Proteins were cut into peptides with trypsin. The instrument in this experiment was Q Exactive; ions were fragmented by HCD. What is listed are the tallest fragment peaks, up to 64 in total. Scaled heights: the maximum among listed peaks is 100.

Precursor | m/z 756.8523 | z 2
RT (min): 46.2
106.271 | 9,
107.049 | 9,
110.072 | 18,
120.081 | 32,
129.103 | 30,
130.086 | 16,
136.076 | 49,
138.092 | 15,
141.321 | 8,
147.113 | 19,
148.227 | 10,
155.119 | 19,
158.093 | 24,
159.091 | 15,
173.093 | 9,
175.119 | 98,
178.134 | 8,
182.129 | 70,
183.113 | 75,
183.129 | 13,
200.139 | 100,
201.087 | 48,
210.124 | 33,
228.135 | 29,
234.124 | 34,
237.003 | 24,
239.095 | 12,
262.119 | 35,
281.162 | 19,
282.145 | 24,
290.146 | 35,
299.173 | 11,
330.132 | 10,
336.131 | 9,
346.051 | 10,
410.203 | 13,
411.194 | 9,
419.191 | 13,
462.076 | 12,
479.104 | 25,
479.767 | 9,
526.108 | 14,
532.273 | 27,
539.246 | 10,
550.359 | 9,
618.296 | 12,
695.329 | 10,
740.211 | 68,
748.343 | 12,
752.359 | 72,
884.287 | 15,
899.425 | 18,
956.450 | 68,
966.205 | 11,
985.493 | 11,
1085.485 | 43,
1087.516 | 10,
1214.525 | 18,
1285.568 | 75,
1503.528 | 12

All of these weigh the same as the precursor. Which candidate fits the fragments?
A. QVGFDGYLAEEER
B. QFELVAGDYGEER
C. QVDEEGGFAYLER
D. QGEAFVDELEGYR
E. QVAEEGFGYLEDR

Choice E, QVAEEGFGYLEDR.

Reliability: firm, 99%
Fragment matches:
120.081: imm. F
136.076: imm. Y
158.093: y1-NH3
173.093: AE-CO internal
175.119: y1
200.139: a2
201.087: AE internal
210.124: b2-H2O
228.135: b2
262.119: GFG internal
281.162: b3-H2O
282.145: b3-NH3
290.146: y2
299.173: b3
330.132: AEE internal
410.203: b4-H2O
411.194: b4-NH3
419.191: y3
532.273: y4
539.246: b5-H2O
695.329: y5
748.343: precursor-NH3++
752.359: y6
899.425: y7
956.450: y8
1085.485: y9
1214.525: y10
1285.568: y11